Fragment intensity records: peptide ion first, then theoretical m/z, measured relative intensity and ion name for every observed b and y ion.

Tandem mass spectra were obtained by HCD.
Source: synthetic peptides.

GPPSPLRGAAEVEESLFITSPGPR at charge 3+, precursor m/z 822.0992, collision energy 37
155.08 <30> <b2>
175.12 <8> <y1>
252.13 <6> <b3>
272.17 <5> <y2>
329.19 <4> <y3>
339.17 <6> <b4>
426.25 <41> <y4>
452.75 <2> <b10++>
513.28 <39> <y5>
517.27 <11> <b11++>
549.30 <1> <b6>
566.81 <6> <b12++>
614.33 <75> <y6>
631.33 <6> <b13++>
695.85 <4> <b14++>
705.40 <5> <b7>
727.41 <67> <y7>
833.46 <6> <b9>
874.48 <100> <y8>
904.50 <8> <b10>
976.51 <6> <b19++>
987.56 <18> <y9>
1033.54 <33> <b11>
1063.57 <6> <y20++>
1074.59 <23> <y10>
1107.08 <3> <y21++>
1132.61 <12> <b12>
1155.61 <21> <y22++>
1203.64 <11> <y11>
1261.65 <9> <b13>
1332.68 <7> <y12>
1390.70 <4> <b14>
1431.75 <2> <y13>
1477.73 <4> <b15>

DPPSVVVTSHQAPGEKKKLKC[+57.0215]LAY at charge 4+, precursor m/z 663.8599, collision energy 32
182.08 <51> <y1>
213.09 <53> <b2>
253.12 <11> <y2>
310.14 <14> <b3>
654.33 <33> <y5>
658.34 <13> <b13++>
717.91 <20> <y12++>
719.73 <29> <y19+++>
752.76 <14> <y20+++>
753.43 <18> <y13++>
781.77 <39> <y21+++>
814.12 <100> <y22+++>
817.46 <16> <y14++>
885.99 <16> <y15++>
895.51 <9> <y7>
929.50 <13> <y16++>
980.03 <44> <y17++>
1029.56 <46> <y18++>
1079.10 <19> <y19++>
1128.63 <10> <y20++>

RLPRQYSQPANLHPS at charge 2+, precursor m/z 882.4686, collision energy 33
203.10 <19> <y2>
340.16 <14> <y3>
453.25 <10> <y4>
599.33 <8> <b10++>
656.35 <28> <b11++>
712.89 <26> <b12++>
735.38 <8> <y7>
781.42 <100> <b13++>
829.95 <9> <b14++>

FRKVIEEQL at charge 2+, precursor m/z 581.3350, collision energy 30
132.10 <12> <y1>
260.16 <25> <y2>
304.18 <10> <b2>
322.72 <3> <b5++>
387.24 <10> <b6++>
389.20 <7> <y3>
432.27 <10> <b3>
451.76 <33> <b7++>
515.79 <100> <b8++>
518.25 <4> <y4>
531.34 <29> <b4>
631.33 <3> <y5>
644.42 <57> <b5>
773.47 <67> <b6>
858.49 <4> <y7>
902.51 <92> <b7>
1014.59 <1> <y8>
1030.57 <16> <b8>

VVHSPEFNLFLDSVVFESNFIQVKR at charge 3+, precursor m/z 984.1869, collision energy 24
175.12 <9> <y1>
199.14 <5> <b2>
303.21 <5> <y2>
336.20 <49> <b3>
402.28 <5> <y3>
423.24 <59> <b4>
496.29 <7> <y8++>
530.34 <6> <y4>
585.80 <4> <b10++>
634.34 <8> <y10++>
683.88 <11> <y11++>
699.86 <5> <b12++>
743.37 <12> <b13++>
776.93 <7> <y13++>
790.49 <4> <y6>
792.91 <5> <b14++>
834.44 <4> <y14++>
842.44 <5> <b15++>
904.54 <5> <y7>
980.50 <5> <b17++>
991.57 <13> <y8>
1021.06 <5> <y17++>
1023.53 <5> <b9>
1120.61 <12> <y9>
1151.62 <7> <y19++>
1264.66 <100> <y21++>
1267.68 <20> <y10>
1308.18 <49> <y22++>
1366.75 <12> <y11>
1376.71 <6> <y23++>

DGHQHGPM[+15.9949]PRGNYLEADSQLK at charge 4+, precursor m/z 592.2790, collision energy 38
147.11 <39> <y1>
260.20 <41> <y2>
288.12 <9> <b5++>
310.11 <45> <b3>
316.63 <6> <b6++>
365.16 <3> <b7++>
388.26 <9> <y3>
434.19 <17> <b12+++>
438.17 <46> <b4>
438.67 <4> <b8++>
475.29 <61> <y4>
488.55 <8> <b13+++>
565.25 <8> <b10++>
569.25 <4> <b15+++>
575.23 <27> <b5>
590.31 <42> <y5>
593.76 <9> <b11++>
632.25 <16> <b6>
650.78 <100> <b12++>
661.35 <62> <y6>
697.36 <3> <y12++>
732.32 <67> <b13++>
745.88 <4> <y13++>
788.86 <13> <b14++>
790.39 <68> <y7>
853.38 <12> <b15++>
876.34 <5> <b8>
896.44 <3> <y16++>
903.48 <5> <y8>